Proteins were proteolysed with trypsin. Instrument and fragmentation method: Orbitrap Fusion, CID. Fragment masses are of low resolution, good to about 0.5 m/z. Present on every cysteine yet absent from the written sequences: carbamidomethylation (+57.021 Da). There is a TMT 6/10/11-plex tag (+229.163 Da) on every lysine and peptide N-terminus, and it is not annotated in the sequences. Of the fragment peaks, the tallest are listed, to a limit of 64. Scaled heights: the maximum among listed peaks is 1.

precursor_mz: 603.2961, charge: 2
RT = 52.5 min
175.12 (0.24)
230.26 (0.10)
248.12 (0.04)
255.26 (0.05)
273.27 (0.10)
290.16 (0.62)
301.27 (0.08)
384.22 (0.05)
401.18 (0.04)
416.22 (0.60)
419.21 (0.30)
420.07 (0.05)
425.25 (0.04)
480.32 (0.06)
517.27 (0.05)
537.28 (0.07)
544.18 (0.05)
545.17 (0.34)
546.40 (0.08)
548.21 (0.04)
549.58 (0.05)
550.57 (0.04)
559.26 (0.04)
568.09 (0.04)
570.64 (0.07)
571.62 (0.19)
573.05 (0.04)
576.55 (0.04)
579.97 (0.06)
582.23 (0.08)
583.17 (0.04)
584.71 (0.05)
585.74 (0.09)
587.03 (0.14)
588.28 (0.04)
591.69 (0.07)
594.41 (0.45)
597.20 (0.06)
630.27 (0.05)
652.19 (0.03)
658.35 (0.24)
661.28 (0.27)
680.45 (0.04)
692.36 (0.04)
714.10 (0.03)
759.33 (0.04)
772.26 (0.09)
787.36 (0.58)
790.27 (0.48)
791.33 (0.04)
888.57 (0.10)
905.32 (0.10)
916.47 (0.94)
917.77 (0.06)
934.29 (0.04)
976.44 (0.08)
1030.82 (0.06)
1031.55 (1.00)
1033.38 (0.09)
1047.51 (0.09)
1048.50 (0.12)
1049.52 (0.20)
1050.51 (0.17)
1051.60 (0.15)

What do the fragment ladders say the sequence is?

Since the precursor at m/z 603.2961 has charge 2+, its neutral mass is 1204.578 Da.

Beginning at water plus a proton (19.018), read the y ions from the C-terminus:
y1 175.12: +156.10 = R
y2 290.16: +115.04 = D
y3 419.21: +129.05 = E
y4 548.21: +129.00 = E
y5 661.28: +113.07 = L/I
y6 790.27: +128.99 = E
y7 905.32: +115.05 = D
From the last y ion to the whole peptide (MH+): 300.26 = A with the terminal +229.16

b-ion ladder, read starting at the N-terminus, from a single proton (1.007):
b1 301.27: +300.26 = A with the terminal +229.16
b2 416.22: +114.95 = D
b3 545.17: +128.95 = E
b4 658.35: +113.18 = L/I
b5 787.36: +129.01 = E
b6 916.47: +129.11 = E
b7 1031.55: +115.08 = D
End of the b ladder to MH+ - H2O: 156.02 = R

The peptide assignment is ADELEEDR, for which the calculated mass is 1204.577 Da. These steps cannot tell L from I.

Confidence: near certain, 99%
Annotation: b7 (1031.55), b6 (916.47), y2 (290.16), b2 (416.22), b5 (787.36), y6 (790.27), precursor-H2O²⁺ (594.41), b3 (545.17), y3 (419.21), y5 (661.28), b4 (658.35), y1 (175.12), y7 (905.32), a1 (273.27), y6-H2O (772.26), b1 (301.27), a3 (517.27), y3 13C (420.07), y4 (548.21), y6 13C (791.33), y3-H2O (401.18)